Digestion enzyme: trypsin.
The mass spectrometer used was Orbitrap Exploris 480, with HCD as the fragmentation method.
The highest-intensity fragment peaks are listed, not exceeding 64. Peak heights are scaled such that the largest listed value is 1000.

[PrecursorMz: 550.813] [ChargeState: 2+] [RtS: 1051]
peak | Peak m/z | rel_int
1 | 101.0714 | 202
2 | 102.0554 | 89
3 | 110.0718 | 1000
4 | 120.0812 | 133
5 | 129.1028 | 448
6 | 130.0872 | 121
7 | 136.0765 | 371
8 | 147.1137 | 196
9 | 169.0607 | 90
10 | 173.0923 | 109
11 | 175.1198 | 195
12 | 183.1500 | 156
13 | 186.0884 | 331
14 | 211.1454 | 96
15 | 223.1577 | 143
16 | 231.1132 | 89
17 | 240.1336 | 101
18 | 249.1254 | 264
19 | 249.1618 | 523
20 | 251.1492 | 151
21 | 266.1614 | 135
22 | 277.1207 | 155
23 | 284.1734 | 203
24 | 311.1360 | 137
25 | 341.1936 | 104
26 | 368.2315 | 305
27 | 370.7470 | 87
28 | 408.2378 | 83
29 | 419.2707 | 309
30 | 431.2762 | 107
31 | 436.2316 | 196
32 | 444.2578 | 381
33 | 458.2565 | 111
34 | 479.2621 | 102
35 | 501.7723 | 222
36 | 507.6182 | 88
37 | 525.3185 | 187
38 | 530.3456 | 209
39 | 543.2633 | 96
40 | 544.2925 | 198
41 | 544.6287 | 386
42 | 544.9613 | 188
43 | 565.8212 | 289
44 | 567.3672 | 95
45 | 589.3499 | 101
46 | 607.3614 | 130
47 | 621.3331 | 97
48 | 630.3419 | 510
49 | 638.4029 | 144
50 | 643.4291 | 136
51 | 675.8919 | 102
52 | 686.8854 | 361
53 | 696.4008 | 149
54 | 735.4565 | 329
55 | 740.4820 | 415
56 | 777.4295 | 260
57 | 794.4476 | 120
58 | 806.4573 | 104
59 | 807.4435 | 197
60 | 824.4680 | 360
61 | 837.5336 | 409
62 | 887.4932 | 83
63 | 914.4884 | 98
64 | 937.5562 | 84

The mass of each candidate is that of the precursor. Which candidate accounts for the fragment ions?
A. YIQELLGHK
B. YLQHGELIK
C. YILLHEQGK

Selected: A, YIQELLGHK. Matches (b and y ions) = 7 for A, 4 for B and 3 for C.

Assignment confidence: 99%
Interpreted peaks:
Imm-H	110.0718
a2	249.1618
y1-H2O	129.1028
Imm-Y	136.0765
y7	824.4680
y2	284.1734
Imm-Q	101.0714
y7-NH3	807.4435
y1	147.1137
y6	696.4008
y2-H2O	266.1614
y1-NH3	130.0872
y7-H2O	806.4573
y3	341.1936
y5	567.3672
Imm-E	102.0554
y8	937.5562
Further peaks fit a co-eluting peptide: ANLHILDHPLIQHK (3+, m/z 550.32): b2 186.0884, b4 436.2316, y4 525.3185, y5 638.4029, y6 735.4565, b7 777.4295, b8 914.4884